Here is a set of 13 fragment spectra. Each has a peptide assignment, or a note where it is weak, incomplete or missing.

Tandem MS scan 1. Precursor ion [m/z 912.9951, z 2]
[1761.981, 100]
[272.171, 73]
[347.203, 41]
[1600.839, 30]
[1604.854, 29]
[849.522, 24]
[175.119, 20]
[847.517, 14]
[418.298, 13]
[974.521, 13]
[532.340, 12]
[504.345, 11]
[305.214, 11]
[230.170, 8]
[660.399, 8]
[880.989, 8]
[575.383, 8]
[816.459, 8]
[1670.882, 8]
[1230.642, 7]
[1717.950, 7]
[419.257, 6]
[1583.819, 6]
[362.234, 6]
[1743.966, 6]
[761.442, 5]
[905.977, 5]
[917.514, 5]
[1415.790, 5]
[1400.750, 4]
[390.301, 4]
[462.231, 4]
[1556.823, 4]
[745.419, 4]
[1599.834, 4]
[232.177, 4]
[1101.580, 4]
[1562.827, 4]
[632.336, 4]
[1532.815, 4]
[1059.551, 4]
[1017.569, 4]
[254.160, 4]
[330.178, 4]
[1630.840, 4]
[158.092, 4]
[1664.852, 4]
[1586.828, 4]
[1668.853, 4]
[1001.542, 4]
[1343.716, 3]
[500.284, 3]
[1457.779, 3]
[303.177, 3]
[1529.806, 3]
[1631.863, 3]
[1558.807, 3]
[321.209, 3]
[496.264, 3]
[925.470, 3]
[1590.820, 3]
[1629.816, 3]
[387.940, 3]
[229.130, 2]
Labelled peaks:
158.09 → y1-NH3
175.12 → y1
229.13 → y2-NH3
305.21 → whole tag
330.18 → y3-NH3
347.20 → y3
362.23 → b1
419.26 → b2
462.23 → y4
504.35 → a3
532.34 → b3
632.34 → y6
660.40 → b4
745.42 → y7
761.44 → b5
816.46 → y8
880.99 → parent-CH4SO++
Candidate: [TMTpro]-GGLQTM[Oxidation]TALGIDTAR
Probability: 0.99
Alternatives: n/a

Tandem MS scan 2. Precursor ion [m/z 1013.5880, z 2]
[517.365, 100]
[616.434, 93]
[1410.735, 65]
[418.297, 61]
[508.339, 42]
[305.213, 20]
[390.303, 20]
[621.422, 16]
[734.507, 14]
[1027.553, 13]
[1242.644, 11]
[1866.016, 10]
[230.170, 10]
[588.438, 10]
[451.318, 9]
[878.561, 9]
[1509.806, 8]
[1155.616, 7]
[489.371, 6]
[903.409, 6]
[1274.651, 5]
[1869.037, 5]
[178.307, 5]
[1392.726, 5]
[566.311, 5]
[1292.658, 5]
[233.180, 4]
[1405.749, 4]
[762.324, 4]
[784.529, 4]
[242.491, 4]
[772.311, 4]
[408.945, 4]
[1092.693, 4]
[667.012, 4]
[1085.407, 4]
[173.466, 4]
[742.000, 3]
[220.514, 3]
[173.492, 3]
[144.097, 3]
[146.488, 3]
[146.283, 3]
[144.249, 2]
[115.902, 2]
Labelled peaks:
305.21 → whole tag
390.30 → a1
418.30 → b1
451.32 → y1
489.37 → a2
508.34 → y2
517.37 → b2
588.44 → a3
616.43 → b3
621.42 → y3
734.51 → y4
784.53 → b5
878.56 → y6
1027.55 → y7
1155.62 → y8
1242.64 → y9
1274.65 → b10-H2O
1292.66 → b10
1392.73 → y11-H2O
1405.75 → b11
1410.74 → y11
1509.81 → y12
Candidate: [+304.2071]-LVVPASQC[+45.9877]GSLIGK[+304.2071]
Probability: 0.90
Alternatives: n/a

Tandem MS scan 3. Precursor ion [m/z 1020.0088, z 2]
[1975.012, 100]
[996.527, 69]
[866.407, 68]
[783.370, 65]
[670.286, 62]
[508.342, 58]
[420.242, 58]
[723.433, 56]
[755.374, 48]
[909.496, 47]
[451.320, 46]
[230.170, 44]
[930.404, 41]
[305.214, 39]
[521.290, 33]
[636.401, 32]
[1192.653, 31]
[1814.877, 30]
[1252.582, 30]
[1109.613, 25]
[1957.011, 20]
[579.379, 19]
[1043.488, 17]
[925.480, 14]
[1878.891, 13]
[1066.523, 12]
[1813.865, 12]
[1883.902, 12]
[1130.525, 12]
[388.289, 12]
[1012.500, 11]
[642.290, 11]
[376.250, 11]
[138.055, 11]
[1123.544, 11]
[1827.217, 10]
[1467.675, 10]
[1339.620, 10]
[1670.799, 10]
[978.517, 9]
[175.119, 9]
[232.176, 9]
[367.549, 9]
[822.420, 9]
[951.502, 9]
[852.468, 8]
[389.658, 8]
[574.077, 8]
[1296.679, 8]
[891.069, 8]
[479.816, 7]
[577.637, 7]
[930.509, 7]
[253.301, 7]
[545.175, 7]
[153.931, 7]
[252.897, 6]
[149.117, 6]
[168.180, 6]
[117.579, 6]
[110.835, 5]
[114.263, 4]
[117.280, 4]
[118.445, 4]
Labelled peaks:
305.21 → whole tag
420.24 → b1
451.32 → y1
508.34 → y2
521.29 → b2
579.38 → y3
636.40 → y4
642.29 → a3
670.29 → b3
723.43 → y5
755.37 → a4
783.37 → b4
852.47 → y6
866.41 → b5-CH4SO
909.50 → y7
930.40 → b5
978.52 → y8-H2O
996.53 → y8
1043.49 → b6
1066.52 → b7-CH4SO
1109.61 → y9
1123.54 → b8-CH4SO
1130.53 → b7
1192.65 → y10-CH4SO
1252.58 → b9-CH4SO
1339.62 → b10-CH4SO
1467.68 → b12-CH4SO
Candidate: [+304.2071]-DTC[+45.9877]IM[+15.9949]ISGESGAGK[+304.2071]
Probability: 0.90
Alternatives: n/a

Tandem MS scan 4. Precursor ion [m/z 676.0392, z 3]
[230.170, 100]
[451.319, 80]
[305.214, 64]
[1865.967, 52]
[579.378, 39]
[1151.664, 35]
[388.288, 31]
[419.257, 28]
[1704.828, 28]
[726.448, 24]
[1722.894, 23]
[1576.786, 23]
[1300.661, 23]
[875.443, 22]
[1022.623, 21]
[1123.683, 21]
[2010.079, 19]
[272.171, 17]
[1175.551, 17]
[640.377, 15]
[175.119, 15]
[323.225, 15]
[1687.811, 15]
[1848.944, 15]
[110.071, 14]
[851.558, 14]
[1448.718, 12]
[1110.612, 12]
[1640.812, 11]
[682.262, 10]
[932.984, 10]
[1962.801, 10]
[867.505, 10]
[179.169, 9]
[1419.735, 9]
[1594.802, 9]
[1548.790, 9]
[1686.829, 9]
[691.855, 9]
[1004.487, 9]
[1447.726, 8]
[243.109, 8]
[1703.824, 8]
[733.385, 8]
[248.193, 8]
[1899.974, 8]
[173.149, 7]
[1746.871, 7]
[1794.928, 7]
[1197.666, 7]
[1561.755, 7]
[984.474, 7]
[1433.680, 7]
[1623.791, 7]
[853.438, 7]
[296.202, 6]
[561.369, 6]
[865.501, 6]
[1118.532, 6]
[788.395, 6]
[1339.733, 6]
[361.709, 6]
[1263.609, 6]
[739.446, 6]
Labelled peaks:
305.21 → whole tag
419.26 → b1
451.32 → y1
561.37 → y2-H2O
579.38 → y2
726.45 → y3
788.40 → b8++
851.56 → b2
875.44 → y4
1004.49 → y5
1022.62 → b4
1118.53 → y6
1151.66 → b5
1175.55 → y7
1300.66 → b6
1419.74 → a7
1447.73 → b7
1448.72 → b7 isotope
Candidate: [+304.2071]-NK[+304.2071]GNEC[+45.9877]FQK[+304.2071]
Probability: 0.90
Alternatives: n/a

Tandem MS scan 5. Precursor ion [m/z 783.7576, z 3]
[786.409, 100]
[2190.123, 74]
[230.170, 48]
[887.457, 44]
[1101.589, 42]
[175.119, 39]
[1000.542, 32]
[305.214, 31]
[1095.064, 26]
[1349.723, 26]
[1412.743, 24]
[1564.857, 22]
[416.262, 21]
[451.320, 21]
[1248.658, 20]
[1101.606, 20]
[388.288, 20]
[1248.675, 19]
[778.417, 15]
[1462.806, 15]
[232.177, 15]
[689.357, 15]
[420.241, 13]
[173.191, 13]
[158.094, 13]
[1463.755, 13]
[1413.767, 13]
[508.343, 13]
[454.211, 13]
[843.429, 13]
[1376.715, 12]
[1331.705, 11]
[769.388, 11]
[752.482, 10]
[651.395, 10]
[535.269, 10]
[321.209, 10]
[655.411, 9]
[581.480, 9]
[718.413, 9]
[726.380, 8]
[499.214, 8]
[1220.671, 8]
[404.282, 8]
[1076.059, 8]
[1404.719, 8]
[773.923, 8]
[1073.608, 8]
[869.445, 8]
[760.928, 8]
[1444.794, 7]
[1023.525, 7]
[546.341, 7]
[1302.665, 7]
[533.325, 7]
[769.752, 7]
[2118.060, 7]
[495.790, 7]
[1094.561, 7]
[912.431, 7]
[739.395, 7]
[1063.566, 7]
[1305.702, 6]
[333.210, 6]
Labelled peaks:
158.09 → y1-NH3
175.12 → y1
305.21 → whole tag
416.26 → y3
454.21 → b1
499.21 → int. PGSEQ
689.36 → y6
769.39 → y7-NH3
773.92 → b8-NH3++
786.41 → y7
869.45 → y8-H2O
887.46 → y8
1000.54 → y9
1073.61 → a4
1101.59 → y10
1101.61 → b4
1220.67 → a5
1248.66 → y11
1248.68 → b5
1331.71 → b6-H2O
1349.72 → b6
1376.72 → y12
1444.79 → b7-H2O
1462.81 → b7
1463.76 → y13
Candidate: [+304.2071]-C[+45.9877]K[+304.2071]SQFTITPGSEQIR
Probability: 0.90
Alternatives: n/a

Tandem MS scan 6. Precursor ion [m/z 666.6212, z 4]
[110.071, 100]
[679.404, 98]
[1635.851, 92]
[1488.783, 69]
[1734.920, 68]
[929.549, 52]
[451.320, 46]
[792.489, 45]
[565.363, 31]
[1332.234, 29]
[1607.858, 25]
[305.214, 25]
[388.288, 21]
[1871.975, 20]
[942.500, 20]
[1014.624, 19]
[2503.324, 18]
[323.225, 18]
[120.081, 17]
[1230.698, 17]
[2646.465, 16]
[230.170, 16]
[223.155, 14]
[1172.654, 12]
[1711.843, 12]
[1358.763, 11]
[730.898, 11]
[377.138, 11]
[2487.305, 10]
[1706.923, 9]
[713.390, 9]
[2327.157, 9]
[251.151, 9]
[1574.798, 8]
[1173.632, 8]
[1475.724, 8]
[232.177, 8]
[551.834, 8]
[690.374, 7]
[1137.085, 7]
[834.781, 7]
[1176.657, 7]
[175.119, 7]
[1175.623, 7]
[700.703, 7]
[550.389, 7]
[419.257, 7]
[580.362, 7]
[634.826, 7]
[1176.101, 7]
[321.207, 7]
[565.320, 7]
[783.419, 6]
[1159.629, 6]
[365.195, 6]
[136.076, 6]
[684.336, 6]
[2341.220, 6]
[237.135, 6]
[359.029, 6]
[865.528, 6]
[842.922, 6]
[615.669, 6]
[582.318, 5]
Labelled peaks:
110.07 → imm H
120.08 → imm F
136.08 → imm Y
223.16 → int. HI-CO
237.14 → int. VH
251.15 → int. HI
305.21 → whole tag
365.20 → int. HIN
419.26 → b1
451.32 → y1
565.36 → y2
582.32 → b2
679.40 → y3
792.49 → y4
929.55 → y5
1014.62 → b3
1230.70 → b5
1332.23 → parent++
1488.78 → b7
1607.86 → a8
1635.85 → b8
1706.92 → a9
1734.92 → b9
1871.98 → b10
Candidate: [TMTpro]-NYK[TMTpro]SEEEFVHINNK[TMTpro]
Probability: 0.99
Alternatives: n/a

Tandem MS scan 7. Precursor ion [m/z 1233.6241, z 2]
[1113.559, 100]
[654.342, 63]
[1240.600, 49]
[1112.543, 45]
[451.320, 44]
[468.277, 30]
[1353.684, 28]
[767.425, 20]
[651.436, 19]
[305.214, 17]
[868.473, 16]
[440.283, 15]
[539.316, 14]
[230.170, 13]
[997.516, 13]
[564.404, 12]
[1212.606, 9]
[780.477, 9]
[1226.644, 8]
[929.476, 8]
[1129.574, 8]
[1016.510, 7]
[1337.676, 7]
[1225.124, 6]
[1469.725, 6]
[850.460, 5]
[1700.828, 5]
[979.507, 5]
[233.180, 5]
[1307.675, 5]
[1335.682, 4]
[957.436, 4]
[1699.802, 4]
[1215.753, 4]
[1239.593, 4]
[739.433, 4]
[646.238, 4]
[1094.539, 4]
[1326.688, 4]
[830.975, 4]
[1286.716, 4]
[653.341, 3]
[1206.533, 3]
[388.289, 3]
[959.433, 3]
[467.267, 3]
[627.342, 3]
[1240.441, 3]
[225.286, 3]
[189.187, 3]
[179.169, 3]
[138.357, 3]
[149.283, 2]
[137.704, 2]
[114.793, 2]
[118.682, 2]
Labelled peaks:
305.21 → whole tag
440.28 → a1
451.32 → y1
468.28 → b1
539.32 → b2
564.40 → y2
651.44 → y3
654.34 → b3
739.43 → a4
767.43 → b4
780.48 → y4
850.46 → b5-H2O
868.47 → b5
929.48 → y5
979.51 → b6-H2O
997.52 → b6
1016.51 → y6
1094.54 → b7-H2O
1112.54 → b7
1113.56 → y7
1212.61 → a8
1226.64 → y8
1240.60 → b8
1335.68 → b9-H2O
1337.68 → y9-NH3
1353.68 → b9
1469.73 → y10
Candidate: [+304.2071]-YADLTEDQLPSC[+45.9877]ESLK[+304.2071]
Probability: 0.90
Alternatives: n/a

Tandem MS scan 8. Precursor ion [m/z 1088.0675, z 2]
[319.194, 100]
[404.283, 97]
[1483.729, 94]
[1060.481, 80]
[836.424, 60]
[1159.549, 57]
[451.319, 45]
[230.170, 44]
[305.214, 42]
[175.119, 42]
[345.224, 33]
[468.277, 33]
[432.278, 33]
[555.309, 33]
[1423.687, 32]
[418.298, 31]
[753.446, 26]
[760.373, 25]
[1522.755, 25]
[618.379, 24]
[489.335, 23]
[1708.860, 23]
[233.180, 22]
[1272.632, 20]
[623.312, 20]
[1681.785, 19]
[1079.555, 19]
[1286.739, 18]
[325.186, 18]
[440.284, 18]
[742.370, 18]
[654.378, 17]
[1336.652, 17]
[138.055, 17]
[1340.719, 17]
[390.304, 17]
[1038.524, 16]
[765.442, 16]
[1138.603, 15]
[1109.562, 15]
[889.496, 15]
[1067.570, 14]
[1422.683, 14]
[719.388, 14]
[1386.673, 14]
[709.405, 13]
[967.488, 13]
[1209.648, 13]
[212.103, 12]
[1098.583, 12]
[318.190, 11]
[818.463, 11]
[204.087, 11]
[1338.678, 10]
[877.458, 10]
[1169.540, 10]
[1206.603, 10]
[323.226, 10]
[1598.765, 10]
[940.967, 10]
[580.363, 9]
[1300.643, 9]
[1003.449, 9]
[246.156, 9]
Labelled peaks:
175.12 → y1
305.21 → whole tag
440.28 → a1
468.28 → b1
555.31 → b2
654.38 → b3
753.45 → b4
836.42 → y8
1079.56 → parent-NH3++
1206.60 → y11
1422.68 → y13
Candidate: [TMTpro]-YSVVSEQLEPAAASTYR
Probability: 0.80
Alternatives: n/a

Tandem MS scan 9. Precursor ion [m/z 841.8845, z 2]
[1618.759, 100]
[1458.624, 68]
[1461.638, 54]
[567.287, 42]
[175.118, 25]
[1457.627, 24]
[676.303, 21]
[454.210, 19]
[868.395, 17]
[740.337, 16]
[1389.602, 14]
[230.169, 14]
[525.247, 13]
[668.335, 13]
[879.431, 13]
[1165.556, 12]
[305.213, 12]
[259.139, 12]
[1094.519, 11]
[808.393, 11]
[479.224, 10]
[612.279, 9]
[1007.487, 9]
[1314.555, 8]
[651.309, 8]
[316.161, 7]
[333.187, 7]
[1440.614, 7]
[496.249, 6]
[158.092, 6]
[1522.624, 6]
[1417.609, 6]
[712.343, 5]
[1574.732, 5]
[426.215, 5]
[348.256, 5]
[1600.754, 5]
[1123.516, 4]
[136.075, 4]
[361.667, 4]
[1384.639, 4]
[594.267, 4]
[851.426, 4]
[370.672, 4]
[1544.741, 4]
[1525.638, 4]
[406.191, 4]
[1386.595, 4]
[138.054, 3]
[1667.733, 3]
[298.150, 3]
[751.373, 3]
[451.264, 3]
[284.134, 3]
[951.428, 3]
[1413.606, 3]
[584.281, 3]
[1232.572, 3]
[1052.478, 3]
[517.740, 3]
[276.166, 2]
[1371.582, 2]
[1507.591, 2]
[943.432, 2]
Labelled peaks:
136.08 → imm Y
158.09 → y1-NH3
175.12 → y1
259.14 → y2-NH3
276.17 → y2
305.21 → whole tag
316.16 → y3-NH3
333.19 → y3
426.22 → a1
454.21 → b1
479.22 → y4-NH3
496.25 → y4
525.25 → b2
567.29 → y5
584.28 → a3
594.27 → b3-H2O
612.28 → b3
651.31 → y6-NH3
668.34 → y6
712.34 → a4
740.34 → b4
751.37 → y7-CH4SO
808.39 → y8-CH4SO
868.40 → b6
879.43 → y9-CH4SO
943.43 → y9
951.43 → b7-CH4SO
1007.49 → y10-CH4SO
1052.48 → b8-CH4SO
1094.52 → y11-CH4SO
1123.52 → b9-CH4SO
1165.56 → y12-CH4SO
Candidate: [+304.2071]-C[+45.9877]ASQAGM[+15.9949]TAYGTR
Probability: 0.90
Alternatives: n/a

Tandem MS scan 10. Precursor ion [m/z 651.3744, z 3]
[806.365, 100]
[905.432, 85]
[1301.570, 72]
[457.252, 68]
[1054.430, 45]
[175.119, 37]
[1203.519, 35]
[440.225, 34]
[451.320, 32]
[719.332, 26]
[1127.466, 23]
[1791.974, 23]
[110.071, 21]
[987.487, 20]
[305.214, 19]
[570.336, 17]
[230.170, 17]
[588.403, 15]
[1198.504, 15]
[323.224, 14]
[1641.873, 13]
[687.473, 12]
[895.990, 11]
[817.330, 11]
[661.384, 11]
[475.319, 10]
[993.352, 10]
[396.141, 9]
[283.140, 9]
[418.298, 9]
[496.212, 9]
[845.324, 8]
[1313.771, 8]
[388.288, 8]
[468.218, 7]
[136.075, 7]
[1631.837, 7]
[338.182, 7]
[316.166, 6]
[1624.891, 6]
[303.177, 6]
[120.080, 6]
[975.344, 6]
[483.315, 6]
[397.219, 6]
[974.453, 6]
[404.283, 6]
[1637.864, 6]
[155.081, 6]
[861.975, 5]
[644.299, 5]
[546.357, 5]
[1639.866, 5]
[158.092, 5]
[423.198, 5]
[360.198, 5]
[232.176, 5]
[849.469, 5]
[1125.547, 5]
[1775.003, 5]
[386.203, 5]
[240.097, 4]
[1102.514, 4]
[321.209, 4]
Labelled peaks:
120.08 → imm F
136.08 → imm Y
158.09 → y1-NH3
175.12 → y1
305.21 → whole tag
483.32 → b3++
987.49 → y9
1102.51 → y10
1313.77 → b7
Candidate: [TMTpro]-K[TMTpro]LDSGGFYITSR
Probability: 0.60
Alternatives: n/a

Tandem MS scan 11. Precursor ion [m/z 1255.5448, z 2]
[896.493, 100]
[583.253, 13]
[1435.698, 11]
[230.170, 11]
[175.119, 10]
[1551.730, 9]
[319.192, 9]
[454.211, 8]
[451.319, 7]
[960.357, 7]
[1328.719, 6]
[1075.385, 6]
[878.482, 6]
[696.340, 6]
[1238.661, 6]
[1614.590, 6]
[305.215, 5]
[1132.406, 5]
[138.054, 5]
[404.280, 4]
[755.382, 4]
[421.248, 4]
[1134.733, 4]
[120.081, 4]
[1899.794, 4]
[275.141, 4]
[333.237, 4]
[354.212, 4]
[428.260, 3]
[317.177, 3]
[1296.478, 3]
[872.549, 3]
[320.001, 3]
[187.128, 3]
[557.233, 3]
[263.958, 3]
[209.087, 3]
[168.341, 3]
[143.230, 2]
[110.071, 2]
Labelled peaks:
120.08 → imm F
175.12 → y1
305.22 → whole tag
354.21 → y3-NH3
428.26 → y4
454.21 → b1
583.25 → b2
696.34 → b3
878.48 → y9-H2O
896.49 → y9
960.36 → b5
1075.39 → b6
1132.41 → b7
1435.70 → y14
1614.59 → b11
Candidate: [+304.2071]-C[+45.9877]ELC[+45.9877]DDGYFGDPLGSNGPVR
Probability: 0.90
Alternatives: n/a

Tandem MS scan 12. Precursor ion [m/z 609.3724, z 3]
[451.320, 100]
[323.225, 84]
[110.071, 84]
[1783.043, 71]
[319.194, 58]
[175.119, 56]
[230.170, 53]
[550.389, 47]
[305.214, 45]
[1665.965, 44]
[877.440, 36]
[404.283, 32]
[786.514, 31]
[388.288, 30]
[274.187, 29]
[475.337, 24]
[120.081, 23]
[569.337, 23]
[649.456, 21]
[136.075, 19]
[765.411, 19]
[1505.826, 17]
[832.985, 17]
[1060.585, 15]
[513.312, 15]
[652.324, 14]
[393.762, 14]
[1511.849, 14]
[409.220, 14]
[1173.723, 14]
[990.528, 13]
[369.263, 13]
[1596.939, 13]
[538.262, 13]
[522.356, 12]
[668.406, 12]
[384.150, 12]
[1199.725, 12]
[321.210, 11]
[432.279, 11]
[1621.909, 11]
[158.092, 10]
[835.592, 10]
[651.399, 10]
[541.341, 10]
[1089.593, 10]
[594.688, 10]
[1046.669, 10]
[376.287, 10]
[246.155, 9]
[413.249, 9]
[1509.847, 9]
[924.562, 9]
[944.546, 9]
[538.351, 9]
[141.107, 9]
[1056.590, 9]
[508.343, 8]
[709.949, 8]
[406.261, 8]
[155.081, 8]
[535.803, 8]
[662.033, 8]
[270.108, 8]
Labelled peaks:
136.08 → imm Y
158.09 → y1-NH3
175.12 → y1
305.21 → whole tag
369.26 → b1++
409.22 → y3
475.34 → b3++
538.26 → y4
877.44 → y7
990.53 → y8
1089.59 → y9
Candidate: [TMTpro]-K[TMTpro]VLPLEEAYR
Probability: 0.90
Alternatives: n/a

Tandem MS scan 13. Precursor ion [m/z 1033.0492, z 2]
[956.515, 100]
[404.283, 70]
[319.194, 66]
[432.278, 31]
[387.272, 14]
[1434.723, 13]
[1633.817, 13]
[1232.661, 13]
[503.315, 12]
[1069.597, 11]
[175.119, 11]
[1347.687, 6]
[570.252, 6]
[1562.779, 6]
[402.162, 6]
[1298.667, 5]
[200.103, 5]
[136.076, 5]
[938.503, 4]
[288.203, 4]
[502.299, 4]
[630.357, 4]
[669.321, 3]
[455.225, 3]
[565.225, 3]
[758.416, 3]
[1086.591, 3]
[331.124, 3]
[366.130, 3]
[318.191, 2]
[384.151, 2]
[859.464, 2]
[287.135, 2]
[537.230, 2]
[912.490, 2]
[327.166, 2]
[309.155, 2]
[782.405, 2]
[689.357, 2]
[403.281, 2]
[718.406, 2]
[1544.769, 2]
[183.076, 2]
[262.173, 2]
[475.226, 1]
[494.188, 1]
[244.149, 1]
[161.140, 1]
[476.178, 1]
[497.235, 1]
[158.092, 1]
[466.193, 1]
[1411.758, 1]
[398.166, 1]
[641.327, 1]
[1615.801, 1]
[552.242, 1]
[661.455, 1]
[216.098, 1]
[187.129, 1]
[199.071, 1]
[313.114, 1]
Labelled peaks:
136.08 → imm Y
158.09 → y1-NH3
175.12 → y1
287.14 → y2-NH3
475.23 → y4
641.33 → y12-NH3++
689.36 → y6
1086.59 → y10
1298.67 → y12
1411.76 → y13
Candidate: [TMTpro]-GYELPDGQVITIGNER
Probability: 0.80
Alternatives: n/a

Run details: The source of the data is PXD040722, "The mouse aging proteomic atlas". The sample was sourced from Mus musculus. Proteomic atlas of aging across eight mouse tissues (aorta, brain, heart, kidney, liver, lung, gastrocnemius muscle, abdominal skin) from male mice aged 6, 15, 24 and 30 months, with 4 biological replicates per age. Whole-tissue lysates and, for five tissues, a low-soluble protein-enriched fraction were analysed with TMT16plex labelling, so each multiplexed run combines all ages. The sample was digested using trypsin. Mass spectrometer: Orbitrap Fusion Lumos.